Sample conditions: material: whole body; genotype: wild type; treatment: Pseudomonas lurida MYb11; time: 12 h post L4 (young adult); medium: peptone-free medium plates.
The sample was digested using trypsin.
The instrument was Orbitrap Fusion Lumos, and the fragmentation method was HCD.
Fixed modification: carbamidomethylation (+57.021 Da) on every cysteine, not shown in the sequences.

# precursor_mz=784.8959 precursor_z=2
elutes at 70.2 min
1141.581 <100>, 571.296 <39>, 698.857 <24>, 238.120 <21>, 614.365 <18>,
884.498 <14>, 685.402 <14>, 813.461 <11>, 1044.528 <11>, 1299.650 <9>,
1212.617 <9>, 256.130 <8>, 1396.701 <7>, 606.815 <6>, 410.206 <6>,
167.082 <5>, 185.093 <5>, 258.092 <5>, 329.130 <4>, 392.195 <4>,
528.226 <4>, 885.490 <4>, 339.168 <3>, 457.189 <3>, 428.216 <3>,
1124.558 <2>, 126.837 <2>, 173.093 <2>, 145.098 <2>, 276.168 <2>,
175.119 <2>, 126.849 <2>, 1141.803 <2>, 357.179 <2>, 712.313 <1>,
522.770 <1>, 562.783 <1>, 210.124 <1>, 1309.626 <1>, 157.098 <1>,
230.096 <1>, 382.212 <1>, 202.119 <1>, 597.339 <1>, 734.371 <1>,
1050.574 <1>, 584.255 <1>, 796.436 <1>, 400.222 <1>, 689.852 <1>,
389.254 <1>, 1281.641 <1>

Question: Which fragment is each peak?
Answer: {"y1": 175.119, "y2": 276.168, "y3": 389.254, "y5": 614.365, "y6": 685.402, "y7": 813.461, "y8": 884.498, "y9": 1044.528, "y9^2": 522.770, "y10": 1141.581, "y10^2": 571.296, "y11": 1212.617, "y11^2": 606.815, "y12": 1299.650, "y13": 1396.701, "y13^2": 698.857, "y14^2": 734.371, "b2": 173.093, "b4": 357.179, "b5": 428.216, "y5-NH3": 597.339, "y7-NH3": 796.436, "y10-NH3": 1124.558, "y10-NH3^2": 562.783, "y12-H2O": 1281.641, "y13-H2O^2": 689.852, "b4-H2O": 339.168, "b5-H2O": 410.206, "a2": 145.098, "a5": 400.222, "internal PS-CO": 157.098, "internal PS-H2O": 167.082, "internal PS": 185.093, "internal PC-CO": 230.096, "internal APS-H2O": 238.120, "internal APS": 256.130, "internal PC": 258.092, "internal APC": 329.130, "internal PCAQ": 457.189, "internal PCAQA": 528.226, "internal PSAPCA": 584.255}

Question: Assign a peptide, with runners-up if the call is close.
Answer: TAPSAPCAQAPQLTR - confident

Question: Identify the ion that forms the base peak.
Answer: mz=1141.581; ion=y10; description=the last 10 residues (PCAQAPQLTR), charge 1+